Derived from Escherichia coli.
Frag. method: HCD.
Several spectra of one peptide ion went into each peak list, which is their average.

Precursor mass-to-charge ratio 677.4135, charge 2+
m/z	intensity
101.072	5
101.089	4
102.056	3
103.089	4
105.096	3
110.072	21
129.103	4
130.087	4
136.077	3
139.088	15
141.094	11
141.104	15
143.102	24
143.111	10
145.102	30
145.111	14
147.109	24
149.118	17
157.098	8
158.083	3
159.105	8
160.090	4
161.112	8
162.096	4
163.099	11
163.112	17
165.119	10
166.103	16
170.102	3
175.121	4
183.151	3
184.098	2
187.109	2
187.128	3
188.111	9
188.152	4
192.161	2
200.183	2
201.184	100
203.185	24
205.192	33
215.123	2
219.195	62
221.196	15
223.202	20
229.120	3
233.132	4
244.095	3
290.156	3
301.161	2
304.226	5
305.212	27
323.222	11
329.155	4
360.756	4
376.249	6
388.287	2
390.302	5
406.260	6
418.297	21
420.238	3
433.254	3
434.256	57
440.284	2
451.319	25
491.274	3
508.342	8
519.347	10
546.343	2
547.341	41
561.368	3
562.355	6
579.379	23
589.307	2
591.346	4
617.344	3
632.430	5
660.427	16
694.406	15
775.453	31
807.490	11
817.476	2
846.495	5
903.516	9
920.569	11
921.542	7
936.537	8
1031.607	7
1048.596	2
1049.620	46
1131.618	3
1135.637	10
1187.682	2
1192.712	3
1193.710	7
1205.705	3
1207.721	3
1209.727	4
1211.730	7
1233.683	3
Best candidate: (+304.21)-ELIDAGK(+304.21)
How sure: firm
Monoisotopic mass: 1352.8125 Da | Matched intensity: 28% | Order not shown by the fragments: none
Fragment annotation:
y1 451.319
y2 508.342
y3 579.379
y4 694.406
y5 807.490
y6 920.569
b1 434.256
b2 547.341
b3 660.427
b4 775.453
b5 846.495
b6 903.516
y3-H2O 561.368
y3-NH3 562.355
a1 406.260
a2 519.347
a3 632.430
int DAG 244.095
immonium E 102.056
tag ion 305.212